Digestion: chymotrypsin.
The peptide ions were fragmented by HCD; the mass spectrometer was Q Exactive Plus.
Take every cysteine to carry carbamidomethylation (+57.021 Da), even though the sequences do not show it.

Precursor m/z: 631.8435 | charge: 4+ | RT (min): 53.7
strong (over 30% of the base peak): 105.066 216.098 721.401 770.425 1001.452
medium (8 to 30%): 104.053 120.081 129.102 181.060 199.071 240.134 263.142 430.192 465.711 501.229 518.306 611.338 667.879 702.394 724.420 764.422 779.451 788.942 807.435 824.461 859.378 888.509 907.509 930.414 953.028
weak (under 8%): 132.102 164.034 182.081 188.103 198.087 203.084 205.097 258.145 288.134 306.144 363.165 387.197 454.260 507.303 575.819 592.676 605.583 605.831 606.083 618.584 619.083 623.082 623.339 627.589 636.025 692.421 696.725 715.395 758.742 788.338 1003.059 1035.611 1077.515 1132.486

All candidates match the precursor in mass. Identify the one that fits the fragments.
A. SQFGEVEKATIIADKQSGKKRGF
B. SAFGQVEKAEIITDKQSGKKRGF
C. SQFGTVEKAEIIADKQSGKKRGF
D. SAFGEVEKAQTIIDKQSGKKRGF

C

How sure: near certain
Fragment assignments:
ion	m/z
y4	507.30
y6 +GK	692.42
y7 +S	779.45
y8 +Q	907.51
y8²⁺	454.26
y9 +K	1035.61
y9²⁺	518.31
y10²⁺ +D	575.82
y11²⁺ +A	611.34
y12²⁺ +I	667.88
y13²⁺ +I	724.42
y14²⁺ +E	788.94
y15²⁺ +A	824.46
y16²⁺ +K	888.51
y16³⁺	592.68
y17²⁺ +E	953.03
y19³⁺ +TV	702.39
y20³⁺ +G	721.40
y21³⁺ +F	770.43
b2 +SQ	216.10
b3 +F	363.17
b10	1077.52
y2-H2O	205.10
b2-H2O	198.09
b2-NH3	199.07
a2	188.10
parent-NH3⁴⁺	627.59
int EK-H2O	240.13
int EK	258.15
int FGT-H2O	288.13
int FGT	306.14
immonium F	120.08
Likely co-fragmented peptide: KAEDASGEAAAML, charge 2, m/z 632.30; its peaks: y1 132.10, y2 263.14, b8 788.34, b9 859.38, b10 930.41, b11 1001.45, b12 1132.49